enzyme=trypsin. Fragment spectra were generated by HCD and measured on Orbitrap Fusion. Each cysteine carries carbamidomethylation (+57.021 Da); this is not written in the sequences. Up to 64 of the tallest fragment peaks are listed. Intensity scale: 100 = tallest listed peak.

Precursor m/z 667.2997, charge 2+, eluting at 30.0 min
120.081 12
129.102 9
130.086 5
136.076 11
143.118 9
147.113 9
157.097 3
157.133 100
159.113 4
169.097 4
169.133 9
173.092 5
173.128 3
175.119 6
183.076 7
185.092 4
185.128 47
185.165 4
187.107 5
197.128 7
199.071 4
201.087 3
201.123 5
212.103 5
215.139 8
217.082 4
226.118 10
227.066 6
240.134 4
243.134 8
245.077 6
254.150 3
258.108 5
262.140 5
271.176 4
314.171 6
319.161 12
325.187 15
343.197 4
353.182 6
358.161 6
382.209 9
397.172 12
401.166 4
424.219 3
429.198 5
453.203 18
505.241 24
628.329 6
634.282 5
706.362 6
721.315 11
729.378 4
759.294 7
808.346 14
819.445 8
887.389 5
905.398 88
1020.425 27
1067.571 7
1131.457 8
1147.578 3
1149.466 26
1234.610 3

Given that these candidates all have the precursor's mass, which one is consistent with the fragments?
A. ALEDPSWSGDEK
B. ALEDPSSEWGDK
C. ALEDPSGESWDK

The answer is ALEDPSSEWGDK, option B.

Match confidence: 0.99
Ion assignments: 147.11 is y1+, 262.14 is y2+, 319.16 is y3+, 505.24 is y4+, 634.28 is y5+, 721.32 is y6+, 808.35 is y7+, 905.40 is y8+, 453.20 is y8++, 1020.43 is y9+, 1149.47 is y10+, 185.13 is b2+, 314.17 is b3+, 429.20 is b4+, 129.10 is y1-H2O+, 130.09 is y1-NH3+, 887.39 is y8-H2O+, 1131.46 is y10-H2O+, 157.13 is a2+, 157.10 is int PS-CO, 185.09 is int PS, 199.07 is int SE-H2O, 215.14 is int LE-CO, 217.08 is int SE, 227.07 is int ED-H2O, 243.13 is int LE, 245.08 is int ED, 358.16 is int LED, 401.17 is int PSSE